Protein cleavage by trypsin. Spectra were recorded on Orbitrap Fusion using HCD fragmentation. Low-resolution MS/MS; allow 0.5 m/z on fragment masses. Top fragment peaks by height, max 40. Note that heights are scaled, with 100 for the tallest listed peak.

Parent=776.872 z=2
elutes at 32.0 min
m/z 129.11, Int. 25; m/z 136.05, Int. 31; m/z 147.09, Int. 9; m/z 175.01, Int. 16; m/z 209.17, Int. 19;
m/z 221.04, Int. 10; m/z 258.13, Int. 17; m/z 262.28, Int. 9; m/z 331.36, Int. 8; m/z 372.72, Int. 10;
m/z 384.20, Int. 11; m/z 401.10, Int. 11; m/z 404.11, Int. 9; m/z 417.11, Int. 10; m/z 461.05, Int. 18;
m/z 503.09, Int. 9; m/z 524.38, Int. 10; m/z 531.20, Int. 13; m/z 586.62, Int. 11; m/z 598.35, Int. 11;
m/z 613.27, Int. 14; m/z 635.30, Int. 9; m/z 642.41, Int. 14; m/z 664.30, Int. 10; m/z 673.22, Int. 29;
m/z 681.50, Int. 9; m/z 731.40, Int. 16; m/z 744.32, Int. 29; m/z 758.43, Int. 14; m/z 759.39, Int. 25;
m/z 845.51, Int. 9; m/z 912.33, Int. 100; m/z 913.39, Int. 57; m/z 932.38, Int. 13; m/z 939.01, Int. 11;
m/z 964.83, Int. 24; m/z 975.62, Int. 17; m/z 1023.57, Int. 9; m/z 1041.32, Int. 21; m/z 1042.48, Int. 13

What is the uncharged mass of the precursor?
Using (m/z − 1.00728) × 2, the mass is 1551.729 Da.

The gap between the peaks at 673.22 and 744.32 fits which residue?
The gap equals 71.10 and corresponds to alanine (A), which has a residue mass of 71.04.

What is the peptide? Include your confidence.
* YGYQEPAAPVSSQR (99%)

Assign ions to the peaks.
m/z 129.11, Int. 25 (n/a); m/z 136.05, Int. 31 (n/a); m/z 147.09, Int. 9 (n/a); m/z 175.01, Int. 16 (y1+); m/z 209.17, Int. 19 (n/a);
m/z 221.04, Int. 10 (b2+); m/z 258.13, Int. 17 (n/a); m/z 262.28, Int. 9 (n/a); m/z 331.36, Int. 8 (n/a); m/z 372.72, Int. 10 (y7++);
m/z 384.20, Int. 11 (b3+); m/z 401.10, Int. 11 (n/a); m/z 404.11, Int. 9 (n/a); m/z 417.11, Int. 10 (n/a); m/z 461.05, Int. 18 (n/a);
m/z 503.09, Int. 9 (n/a); m/z 524.38, Int. 10 (n/a); m/z 531.20, Int. 13 (n/a); m/z 586.62, Int. 11 (n/a); m/z 598.35, Int. 11 (n/a);
m/z 613.27, Int. 14 (n/a); m/z 635.30, Int. 9 (n/a); m/z 642.41, Int. 14 (n/a); m/z 664.30, Int. 10 (n/a); m/z 673.22, Int. 29 (y6+);
m/z 681.50, Int. 9 (n/a); m/z 731.40, Int. 16 (n/a); m/z 744.32, Int. 29 (y7+); m/z 758.43, Int. 14 (n/a); m/z 759.39, Int. 25 (n/a);
m/z 845.51, Int. 9 (n/a); m/z 912.33, Int. 100 (y9+); m/z 913.39, Int. 57 (y9+ M+1); m/z 932.38, Int. 13 (n/a); m/z 939.01, Int. 11 (n/a);
m/z 964.83, Int. 24 (n/a); m/z 975.62, Int. 17 (n/a); m/z 1023.57, Int. 9 (n/a); m/z 1041.32, Int. 21 (y10+); m/z 1042.48, Int. 13 (y10+ M+1)

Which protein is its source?
LIM and SH3 domain protein 1 (lasp1.S, A0A8J0TYS5), residues 180 to 193; number of other genes with the same peptide: 3.

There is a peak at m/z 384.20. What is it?
m/z 384.20 is assigned as b3+, that is, the first 3 residues (YGY), charge 1+.